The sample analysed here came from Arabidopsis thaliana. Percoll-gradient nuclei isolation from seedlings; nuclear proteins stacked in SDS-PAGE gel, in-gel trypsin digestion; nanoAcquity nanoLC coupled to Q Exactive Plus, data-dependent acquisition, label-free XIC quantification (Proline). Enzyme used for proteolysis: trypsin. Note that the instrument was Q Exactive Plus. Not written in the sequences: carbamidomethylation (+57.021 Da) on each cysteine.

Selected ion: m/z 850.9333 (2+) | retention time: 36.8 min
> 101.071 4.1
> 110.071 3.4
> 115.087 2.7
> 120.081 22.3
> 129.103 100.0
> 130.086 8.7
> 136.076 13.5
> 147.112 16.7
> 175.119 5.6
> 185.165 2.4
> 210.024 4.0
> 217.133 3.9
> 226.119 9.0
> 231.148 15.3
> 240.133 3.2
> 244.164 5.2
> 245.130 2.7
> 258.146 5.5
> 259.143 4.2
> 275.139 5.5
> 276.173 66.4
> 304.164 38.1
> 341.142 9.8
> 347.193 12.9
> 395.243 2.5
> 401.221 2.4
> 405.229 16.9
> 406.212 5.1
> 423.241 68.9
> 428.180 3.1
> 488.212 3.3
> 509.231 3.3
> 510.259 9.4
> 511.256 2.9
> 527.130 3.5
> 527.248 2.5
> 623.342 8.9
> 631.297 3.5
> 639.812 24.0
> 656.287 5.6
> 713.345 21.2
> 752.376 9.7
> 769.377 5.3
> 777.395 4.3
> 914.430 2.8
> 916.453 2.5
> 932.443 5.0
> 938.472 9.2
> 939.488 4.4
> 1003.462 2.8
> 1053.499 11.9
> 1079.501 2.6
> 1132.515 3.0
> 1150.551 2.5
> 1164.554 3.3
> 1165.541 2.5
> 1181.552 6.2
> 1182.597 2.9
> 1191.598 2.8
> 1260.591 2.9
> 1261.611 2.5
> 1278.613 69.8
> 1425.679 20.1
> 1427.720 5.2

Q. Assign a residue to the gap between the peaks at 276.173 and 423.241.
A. The two peaks differ by 147.068; this matches phenylalanine (F), residue mass 147.068.

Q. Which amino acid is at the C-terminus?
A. Residue: lysine (K).

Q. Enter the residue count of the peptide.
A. Residue count: 14.

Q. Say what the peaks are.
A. 129.103 y(1)-H2O | 1278.613 y(11) | 423.241 b(3) | 276.173 b(2) | 639.812 y(11)^2 | 120.081 imm F | 713.345 b(12)^2 | 1425.679 b(12) | 405.229 b(3)-H2O | 147.112 y(1) | 136.076 imm Y | 347.193 y(3) | 1053.499 y(9) | 341.142 PQD internal | 752.376 y(6) | 510.259 y(4) | 938.472 y(8) | 226.119 PQ internal | 623.342 y(5) | 130.086 y(1)-NH3 | 1181.552 y(10) | 656.287 PQDSVE internal | 258.146 y(2)-H2O | 769.377 b(13)-NH3^2 | 406.212 b(3)-NH3 | 932.443 b(8)-NH3 | 777.395 y(13)^2 | 259.143 b(2)-NH3 | 101.071 imm Q | 631.297 y(11)-NH3^2 | 488.212 FPQD internal | 1164.554 y(10)-NH3 | 1260.591 y(11)-H2O | 1191.598 b(10) | 1261.611 y(11)-NH3 | 395.243 a(3)

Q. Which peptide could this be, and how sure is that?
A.
1. FKFPQDSVELYAEK, secure, 99%

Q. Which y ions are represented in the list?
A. y1, y3, y4, y5, y6, y8, y9, y10, y11 and y13.